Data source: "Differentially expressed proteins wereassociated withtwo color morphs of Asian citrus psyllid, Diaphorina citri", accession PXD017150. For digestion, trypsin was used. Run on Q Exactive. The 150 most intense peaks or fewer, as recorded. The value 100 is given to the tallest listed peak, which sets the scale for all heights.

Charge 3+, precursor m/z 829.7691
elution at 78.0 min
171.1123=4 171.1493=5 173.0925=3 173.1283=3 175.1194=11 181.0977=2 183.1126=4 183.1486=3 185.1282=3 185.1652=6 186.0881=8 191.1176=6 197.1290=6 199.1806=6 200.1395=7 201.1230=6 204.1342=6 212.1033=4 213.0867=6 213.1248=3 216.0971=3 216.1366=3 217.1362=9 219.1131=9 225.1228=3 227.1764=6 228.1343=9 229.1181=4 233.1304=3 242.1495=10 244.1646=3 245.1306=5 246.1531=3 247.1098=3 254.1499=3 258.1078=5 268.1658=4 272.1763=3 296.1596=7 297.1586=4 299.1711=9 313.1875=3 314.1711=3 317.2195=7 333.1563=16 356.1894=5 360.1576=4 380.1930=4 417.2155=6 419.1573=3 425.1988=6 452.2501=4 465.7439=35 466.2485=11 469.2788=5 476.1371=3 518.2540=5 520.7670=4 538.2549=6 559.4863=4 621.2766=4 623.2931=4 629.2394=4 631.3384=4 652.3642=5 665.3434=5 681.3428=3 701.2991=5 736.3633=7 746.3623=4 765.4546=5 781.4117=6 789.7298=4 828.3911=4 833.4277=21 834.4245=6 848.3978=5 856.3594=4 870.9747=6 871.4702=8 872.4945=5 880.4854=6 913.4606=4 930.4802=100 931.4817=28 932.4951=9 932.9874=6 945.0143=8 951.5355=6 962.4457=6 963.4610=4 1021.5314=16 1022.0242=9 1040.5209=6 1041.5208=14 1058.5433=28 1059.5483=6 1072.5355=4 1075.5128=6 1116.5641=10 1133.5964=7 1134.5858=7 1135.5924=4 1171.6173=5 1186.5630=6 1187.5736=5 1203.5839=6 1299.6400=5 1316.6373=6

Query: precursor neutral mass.
Subtract 1.00728 from the m/z and multiply the result by 3: 2486.285 Da.

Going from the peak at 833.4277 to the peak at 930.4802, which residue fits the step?
The residue matching the gap of 97.0525 is proline (P), residue mass 97.0528.

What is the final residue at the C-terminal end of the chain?
Arginine, i.e. R.

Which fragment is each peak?
175.1194 = y1, 665.3434 = y6, 736.3633 = y7, 833.4277 = y8, 417.2155 = y8++, 930.4802 = y9, 465.7439 = y9++, 1058.5433 = y10, 1171.6173 = y11, 245.1306 = b2, 360.1576 = b3, 621.2766 = b5, 848.3978 = b7, 962.4457 = b9, 1075.5128 = b10, 1203.5839 = b11, 913.4606 = y9-NH3, 1040.5209 = y10-H2O, 1041.5208 = y10-NH3, 520.7670 = y10-H2O++, 1186.5630 = b11-NH3, 1299.6400 = b12-NH3, 217.1362 = a2, 171.1123 = int(IG), 173.0925 = int(TA), 186.0881 = int(AN), 191.1176 = int(AF-CO), 199.1806 = int(LI-CO), 200.1395 = int(NI-CO), 201.1230 = int(LD-CO), 216.0971 = int(NT), 219.1131 = int(AF), 227.1764 = int(LI), 228.1343 = int(NI), 229.1181 = int(LD), 242.1495 = int(LQ), 299.1711 = int(GLQ), 380.1930 = int(PPAN), 466.2485 = y9++ M+1, 834.4245 = y8 M+1, 931.4817 = y9 M+1, 1059.5483 = y10 M+1, 1187.5736 = b11-NH3 M+1

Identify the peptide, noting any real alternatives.
MLDFNNIGGLQLIQPPANTAFGR (prob. 0.99)

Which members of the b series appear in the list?
b2, b3, b5, b7, b9, b10 and b11.

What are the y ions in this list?
y1, y6, y7, y8, y9, y10 and y11.